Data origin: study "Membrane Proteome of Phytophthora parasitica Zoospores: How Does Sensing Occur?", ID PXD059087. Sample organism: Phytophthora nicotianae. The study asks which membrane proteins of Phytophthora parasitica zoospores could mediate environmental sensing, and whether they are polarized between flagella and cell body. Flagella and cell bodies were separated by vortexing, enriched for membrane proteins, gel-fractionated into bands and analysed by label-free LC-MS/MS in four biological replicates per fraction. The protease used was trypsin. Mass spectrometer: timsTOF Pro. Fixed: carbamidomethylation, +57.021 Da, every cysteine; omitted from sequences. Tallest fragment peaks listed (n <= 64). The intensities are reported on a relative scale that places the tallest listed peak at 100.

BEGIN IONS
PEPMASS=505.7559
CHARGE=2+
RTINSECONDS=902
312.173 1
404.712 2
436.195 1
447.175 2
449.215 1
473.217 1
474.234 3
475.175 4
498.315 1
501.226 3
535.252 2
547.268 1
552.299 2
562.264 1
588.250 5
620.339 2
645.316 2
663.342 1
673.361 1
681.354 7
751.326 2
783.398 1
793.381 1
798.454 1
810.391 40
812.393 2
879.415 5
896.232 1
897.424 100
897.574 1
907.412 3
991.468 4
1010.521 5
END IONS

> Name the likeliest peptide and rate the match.
ISEEELYK
Certainty: 99%

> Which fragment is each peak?
m/z 552.299: y4
m/z 681.354: y5
m/z 810.391: y6
m/z 897.424: y7
m/z 449.215: y7 2+
m/z 588.250: b5
m/z 663.342: y5-H2O
m/z 879.415: y7-H2O

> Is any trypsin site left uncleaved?
No missed cleavages.

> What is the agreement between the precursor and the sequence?
Theoretical m/z = 505.7557, thus error = +0.5 ppm.